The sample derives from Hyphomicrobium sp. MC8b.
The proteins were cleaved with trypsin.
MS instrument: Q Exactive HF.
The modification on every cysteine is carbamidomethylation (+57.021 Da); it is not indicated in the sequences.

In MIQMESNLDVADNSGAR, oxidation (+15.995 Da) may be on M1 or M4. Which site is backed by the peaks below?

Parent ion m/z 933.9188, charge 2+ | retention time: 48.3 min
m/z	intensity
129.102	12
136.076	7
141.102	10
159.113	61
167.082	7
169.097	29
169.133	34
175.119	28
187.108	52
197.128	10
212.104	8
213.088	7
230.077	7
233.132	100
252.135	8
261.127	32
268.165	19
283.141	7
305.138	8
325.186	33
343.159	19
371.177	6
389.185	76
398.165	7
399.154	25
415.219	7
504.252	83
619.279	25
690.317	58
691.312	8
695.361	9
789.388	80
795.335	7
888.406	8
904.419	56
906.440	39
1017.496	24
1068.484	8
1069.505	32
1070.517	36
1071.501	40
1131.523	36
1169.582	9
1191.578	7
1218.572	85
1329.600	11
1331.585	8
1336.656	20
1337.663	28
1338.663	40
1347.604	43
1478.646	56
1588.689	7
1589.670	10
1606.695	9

M1 is the modified position, so the peptide reads M[+15.9949]IQMESNLDVADNSGAR. b2 at 261.127, b3 at 389.185 and y14 at 1478.646: consistent with M1, not with M4.

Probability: 99%
Marked peaks: 175.119 (y1) | 197.128 (b2-CH4SO) | 230.077 (internal DN) | 233.132 (a2) | 261.127 (b2) | 325.186 (b3-CH4SO) | 343.159 (internal NLD) | 371.177 (b3-H2O) | 389.185 (b3) | 504.252 (y5) | 619.279 (y6) | 690.317 (y7) | 789.388 (y8) | 904.419 (y9) | 1017.496 (y10) | 1218.572 (y12) | 1329.600 (y13-H2O) | 1347.604 (y13) | 1478.646 (y14) | 1588.689 (y15-H2O)